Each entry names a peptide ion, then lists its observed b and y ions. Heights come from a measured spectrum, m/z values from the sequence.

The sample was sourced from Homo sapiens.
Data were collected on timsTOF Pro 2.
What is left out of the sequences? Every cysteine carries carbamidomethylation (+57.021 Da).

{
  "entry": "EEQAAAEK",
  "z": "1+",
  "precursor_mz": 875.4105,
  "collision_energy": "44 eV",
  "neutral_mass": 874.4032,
  "ms2": [[418.230, 849, "y4"], [489.267, 740, "y5"], [529.225, 288, "b5"], [600.262, 1000, "b6"], [617.325, 835, "y6"], [729.305, 603, "b7"]]
}

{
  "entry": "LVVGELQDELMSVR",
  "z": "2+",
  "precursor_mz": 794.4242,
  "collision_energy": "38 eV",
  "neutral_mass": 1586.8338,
  "ms2": [[734.387, 1000, "y6"], [977.472, 985, "y8"], [1090.556, 753, "y9"], [1096.589, 130, "b10"], [1276.620, 377, "y11"]]
}

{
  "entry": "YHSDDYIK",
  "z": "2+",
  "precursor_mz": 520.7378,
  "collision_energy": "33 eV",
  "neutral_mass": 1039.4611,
  "ms2": [[260.197, 348, "y2"], [301.130, 491, "b2"], [388.162, 174, "b3"], [423.260, 1000, "y3"], [503.188, 721, "b4"], [618.215, 410, "b5"], [653.314, 360, "y5"], [740.346, 342, "y6"], [781.279, 329, "b6"], [894.363, 261, "b7"]]
}

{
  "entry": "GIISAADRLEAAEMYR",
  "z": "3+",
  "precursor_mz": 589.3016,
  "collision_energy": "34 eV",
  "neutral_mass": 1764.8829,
  "ms2": [[569.787, 428, "y9++"], [627.301, 601, "y10++"], [662.819, 931, "y11++"], [698.338, 468, "y12++"], [740.340, 217, "y6"], [741.854, 1000, "y13++"], [798.396, 103, "y14++"], [869.382, 379, "y7"], [982.466, 246, "y8"]]
}

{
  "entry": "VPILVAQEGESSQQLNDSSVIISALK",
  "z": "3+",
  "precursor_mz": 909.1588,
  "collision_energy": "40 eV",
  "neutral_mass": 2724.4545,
  "ms2": [[310.213, 792, "b3"], [423.297, 462, "b4"], [522.365, 566, "b5"], [531.350, 688, "y5"], [593.402, 179, "b6"], [630.364, 906, "y12++"], [644.434, 613, "y6"], [694.393, 538, "y13++"], [721.461, 1000, "b7"], [743.503, 302, "y7"], [830.535, 358, "y8"], [850.503, 566, "b8"], [917.567, 547, "y9"], [1032.594, 396, "y10"], [1036.567, 415, "b10"], [1123.599, 123, "b11"], [1146.636, 773, "y11"], [1259.721, 85, "y12"], [1387.779, 85, "y13"]]
}

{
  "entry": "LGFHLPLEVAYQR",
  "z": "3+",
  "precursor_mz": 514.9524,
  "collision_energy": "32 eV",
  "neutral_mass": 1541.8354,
  "ms2": [[303.178, 833, "y2"], [383.198, 512, "y6++"], [455.240, 1000, "b4"], [466.241, 988, "y3"], [537.278, 512, "y4"], [568.324, 262, "b5"], [636.346, 428, "y5"], [665.377, 595, "b6"], [765.389, 548, "y6"], [878.473, 428, "y7"], [907.504, 619, "b8"], [975.526, 917, "y8"], [1006.572, 607, "b9"]]
}

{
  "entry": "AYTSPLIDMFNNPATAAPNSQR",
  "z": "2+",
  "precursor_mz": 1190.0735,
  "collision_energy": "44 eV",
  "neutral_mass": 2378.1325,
  "ms2": [[336.155, 1000, "b3"], [390.210, 492, "y3"], [423.187, 369, "b4"], [601.305, 377, "y5"], [633.324, 82, "b6"], [672.342, 558, "y6"], [743.379, 312, "y7"], [844.427, 385, "y8"], [1012.517, 320, "y10"], [1139.544, 361, "b10"], [1240.603, 180, "y12"], [1367.630, 410, "b12"], [1518.712, 205, "y14"], [1633.739, 320, "y15"]]
}

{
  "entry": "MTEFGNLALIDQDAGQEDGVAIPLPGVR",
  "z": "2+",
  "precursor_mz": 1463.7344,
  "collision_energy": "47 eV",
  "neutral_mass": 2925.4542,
  "ms2": [[428.262, 925, "y4"], [638.398, 1000, "y6"], [680.271, 355, "b6"], [751.482, 376, "y7"], [793.355, 677, "b7"], [822.520, 505, "y8"], [864.392, 409, "b8"], [978.609, 108, "y10"], [1090.560, 269, "b10"], [1205.587, 269, "b11"], [1407.759, 247, "y14"]]
}

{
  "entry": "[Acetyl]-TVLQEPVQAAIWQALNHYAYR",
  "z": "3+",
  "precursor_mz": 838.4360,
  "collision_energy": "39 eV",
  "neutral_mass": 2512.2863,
  "ms2": [[484.277, 475, "b4"], [613.319, 640, "b5"], [709.342, 388, "y5"], [936.469, 410, "y7"], [950.995, 446, "y16++"], [1007.506, 511, "y8"], [1015.516, 583, "y17++"], [1079.545, 1000, "y18++"], [1136.087, 827, "y19++"]]
}

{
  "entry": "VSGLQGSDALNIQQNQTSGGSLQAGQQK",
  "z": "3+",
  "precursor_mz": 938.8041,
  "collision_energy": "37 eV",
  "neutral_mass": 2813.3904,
  "ms2": [[460.251, 294, "y4"], [485.272, 343, "b5"], [530.773, 1000, "y11++"], [531.289, 568, "y5"], [542.293, 68, "b6"], [581.297, 753, "y12++"], [629.325, 726, "b7"], [645.326, 562, "y13++"], [659.347, 438, "y6"], [702.347, 740, "y14++"], [744.352, 349, "b8"], [772.431, 596, "y7"], [815.389, 151, "b9"], [830.406, 178, "y16++"], [886.948, 247, "y17++"], [916.485, 377, "y9"], [928.473, 349, "b10"], [943.969, 370, "y18++"], [973.506, 219, "y10"], [1000.511, 562, "y19++"], [1036.030, 507, "y20++"], [1042.516, 294, "b11"], [1060.538, 781, "y11"], [1093.543, 425, "y21++"], [1137.059, 630, "y22++"], [1155.600, 240, "b12"], [1161.586, 267, "y12"], [1283.659, 315, "b13"], [1289.644, 431, "y13"], [1411.718, 240, "b14"]]
}

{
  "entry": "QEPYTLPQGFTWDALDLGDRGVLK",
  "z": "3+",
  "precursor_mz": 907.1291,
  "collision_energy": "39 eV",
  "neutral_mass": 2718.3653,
  "ms2": [[355.161, 1000, "b3"], [572.388, 298, "y5"], [732.356, 539, "b6"], [945.989, 635, "y17++"], [994.515, 596, "y18++"], [1051.057, 404, "y19++"], [1231.639, 519, "y22++"]]
}